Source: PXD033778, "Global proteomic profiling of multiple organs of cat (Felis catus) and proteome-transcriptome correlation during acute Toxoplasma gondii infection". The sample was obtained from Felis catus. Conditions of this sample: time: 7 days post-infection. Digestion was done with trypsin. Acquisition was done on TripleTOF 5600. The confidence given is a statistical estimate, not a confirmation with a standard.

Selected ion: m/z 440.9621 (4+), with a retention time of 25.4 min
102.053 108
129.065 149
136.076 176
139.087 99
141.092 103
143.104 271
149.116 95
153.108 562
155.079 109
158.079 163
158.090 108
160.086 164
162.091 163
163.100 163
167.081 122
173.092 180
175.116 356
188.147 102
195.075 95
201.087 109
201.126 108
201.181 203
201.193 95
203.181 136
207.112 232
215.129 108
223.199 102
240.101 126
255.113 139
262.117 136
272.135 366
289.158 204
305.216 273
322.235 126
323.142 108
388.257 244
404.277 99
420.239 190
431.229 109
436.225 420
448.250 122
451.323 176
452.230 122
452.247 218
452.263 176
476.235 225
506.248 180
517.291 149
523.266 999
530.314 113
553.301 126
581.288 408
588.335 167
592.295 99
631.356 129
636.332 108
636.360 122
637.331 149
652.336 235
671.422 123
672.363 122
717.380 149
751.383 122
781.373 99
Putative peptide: (+304.21)-M(+15.99)EAEQTDLSFNR, 99%
Mods: an iTRAQ 8-plex tag on the N-terminus and oxidation on M1; Share of listed intensity explained: 34%; Bonds covered: 9 of 11; Source protein: Beta-2-microglobulin (B2M, Q5MGS7); Species: Felis catus; Observed mass: 1759.819 Da; Order not fixed by the main ion series: Q5-T6, D7-L8
Annotated peaks:
- y4, 523.266
- y3, 436.225
- b2, 581.288
- y2-NH3, 272.135
- y1, 175.116
- b3, 652.336
- b1, 452.247
- y2, 289.158
- b2-CH4SO, 517.291
- a2, 553.301
- y6, 751.383
- imm. E, 102.053
- y1-NH3, 158.090
- b4, 781.373